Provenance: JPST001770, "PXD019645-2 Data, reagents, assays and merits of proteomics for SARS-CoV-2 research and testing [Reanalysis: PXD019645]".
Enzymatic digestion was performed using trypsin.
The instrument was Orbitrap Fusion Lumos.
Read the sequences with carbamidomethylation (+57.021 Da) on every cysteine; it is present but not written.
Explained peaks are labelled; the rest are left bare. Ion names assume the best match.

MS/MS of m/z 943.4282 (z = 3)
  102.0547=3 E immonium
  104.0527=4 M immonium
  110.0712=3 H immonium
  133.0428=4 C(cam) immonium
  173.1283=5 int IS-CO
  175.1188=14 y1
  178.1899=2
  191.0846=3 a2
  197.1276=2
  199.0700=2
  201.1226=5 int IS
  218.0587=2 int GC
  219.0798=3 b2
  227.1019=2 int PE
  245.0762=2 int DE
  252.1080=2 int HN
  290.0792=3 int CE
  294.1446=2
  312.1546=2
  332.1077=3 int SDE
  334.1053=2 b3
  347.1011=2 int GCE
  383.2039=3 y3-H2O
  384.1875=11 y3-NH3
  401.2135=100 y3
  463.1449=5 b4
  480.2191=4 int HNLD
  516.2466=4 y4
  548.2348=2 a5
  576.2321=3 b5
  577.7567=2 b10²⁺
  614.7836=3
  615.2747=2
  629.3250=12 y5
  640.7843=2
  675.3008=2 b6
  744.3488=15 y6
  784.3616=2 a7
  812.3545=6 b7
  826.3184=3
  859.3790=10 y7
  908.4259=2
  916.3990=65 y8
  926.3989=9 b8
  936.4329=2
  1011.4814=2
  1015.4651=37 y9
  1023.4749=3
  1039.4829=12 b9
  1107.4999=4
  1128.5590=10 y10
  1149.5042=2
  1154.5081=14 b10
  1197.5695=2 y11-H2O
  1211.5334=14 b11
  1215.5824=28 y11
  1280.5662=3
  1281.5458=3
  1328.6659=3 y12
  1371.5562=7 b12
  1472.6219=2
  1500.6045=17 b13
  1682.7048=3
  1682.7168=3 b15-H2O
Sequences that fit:
1. MSDEIVHNLDGCEISLVGDDLDPER (confidence 99%)
PTMs: only the fixed ones
Calculated monoisotopic mass: 2827.2640 Da
Precursor error: -0.4 ppm
Bonds covered: 22 of 24
Precursor neutral mass: 2827.263 Da